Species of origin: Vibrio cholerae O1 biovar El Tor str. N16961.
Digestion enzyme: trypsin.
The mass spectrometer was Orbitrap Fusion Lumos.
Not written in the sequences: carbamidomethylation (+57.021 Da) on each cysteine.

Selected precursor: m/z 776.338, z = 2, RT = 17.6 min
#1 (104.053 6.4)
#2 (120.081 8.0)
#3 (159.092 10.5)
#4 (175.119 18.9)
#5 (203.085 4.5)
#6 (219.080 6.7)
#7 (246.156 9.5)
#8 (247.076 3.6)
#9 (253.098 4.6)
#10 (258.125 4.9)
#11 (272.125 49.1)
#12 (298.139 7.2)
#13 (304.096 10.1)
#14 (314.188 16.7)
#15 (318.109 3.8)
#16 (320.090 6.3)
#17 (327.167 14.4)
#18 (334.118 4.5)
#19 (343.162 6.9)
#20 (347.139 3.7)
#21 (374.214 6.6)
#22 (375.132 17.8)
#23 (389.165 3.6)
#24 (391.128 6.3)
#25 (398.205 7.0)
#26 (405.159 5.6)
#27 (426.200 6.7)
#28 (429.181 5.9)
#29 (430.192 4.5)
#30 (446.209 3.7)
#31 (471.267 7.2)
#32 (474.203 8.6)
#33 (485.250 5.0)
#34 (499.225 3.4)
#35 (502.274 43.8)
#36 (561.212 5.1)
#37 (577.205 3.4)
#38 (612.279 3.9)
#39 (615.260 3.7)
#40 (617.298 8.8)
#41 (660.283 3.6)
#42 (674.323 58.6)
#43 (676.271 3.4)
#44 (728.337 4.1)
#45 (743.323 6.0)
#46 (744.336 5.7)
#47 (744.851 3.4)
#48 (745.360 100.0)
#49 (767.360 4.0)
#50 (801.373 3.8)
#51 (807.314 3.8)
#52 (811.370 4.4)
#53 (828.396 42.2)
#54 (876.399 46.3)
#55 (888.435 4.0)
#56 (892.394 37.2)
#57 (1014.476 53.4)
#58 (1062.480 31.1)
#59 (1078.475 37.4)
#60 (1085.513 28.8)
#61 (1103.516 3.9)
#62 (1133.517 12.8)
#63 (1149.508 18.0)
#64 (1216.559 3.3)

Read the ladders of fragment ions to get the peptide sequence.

The precursor at m/z 776.338 with charge 2+ has a neutral mass of 1550.661 Da.

y-ion ladder, read starting at the C-terminus, from H2O plus a proton (19.018):
y1 175.119: +156.101 = R
y2 246.156: +71.037 = A
y3 374.214: +128.058 = Q
y4 502.274: +128.060 = Q
y5 617.298: +115.024 = D
y6 674.323: +57.025 = G
y7 745.360: +71.037 = A
y8 892.394: +147.034 = M(+15.99)
y9 1078.475: +186.081 = W
y10 1149.508: +71.033 = A
Step from the final y ion to the whole peptide (MH+): 402.16 = an unassigned stretch

b ions read from the N-terminal end; the starting point is a proton (1.007):
b ion 272.125: +271.118 = a gap that may be D + R (this step gives no order)
b ion 474.203: +202.078 = a gap that may be A + M, or D + S, or T + T (this step gives no order)
b ion 660.283: +186.080 = W
b ion 807.314: +147.031 = M(+15.99)

Across the two ladders, b 272.125 to the complement of y 1149.508: 131.04 = M

Together the steps give {271.118}MAWM[+15.9949]AGDQQAR, with each open stretch written as its mass.

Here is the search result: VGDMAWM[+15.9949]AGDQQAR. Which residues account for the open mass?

VGD accounts for the 271.118 gap (calc. 271.117).
The peptide's calculated mass is 1550.661 Da.

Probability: 98%
Matched peaks: 175.12 y1, 246.16 y2, 374.21 y3, 502.27 y4, 617.30 y5, 674.32 y6, 745.36 y7, 892.39 y8, 1078.48 y9, 1149.51 y10, 272.13 b3, 474.20 b5, 660.28 b6, 807.31 b7, 485.25 y4-NH3, 728.34 y7-NH3, 828.40 y8-CH4SO, 1014.48 y9-CH4SO, 1085.51 y10-CH4SO, 1216.56 y11-CH4SO, 743.32 b7-CH4SO, 446.21 a5, 744.34 parent-CH4SO^2+, 203.09 MA internal, 219.08 M[+15.9949]A internal, 247.08 DM internal, 258.13 AW internal, 304.10 GDM internal, 318.11 DMA internal, 375.13 GDMA internal, 389.17 MAW internal, 391.13 M[+15.9949]AGD internal, 405.16 AWM[+15.9949] internal, 104.05 imm M, 159.09 imm W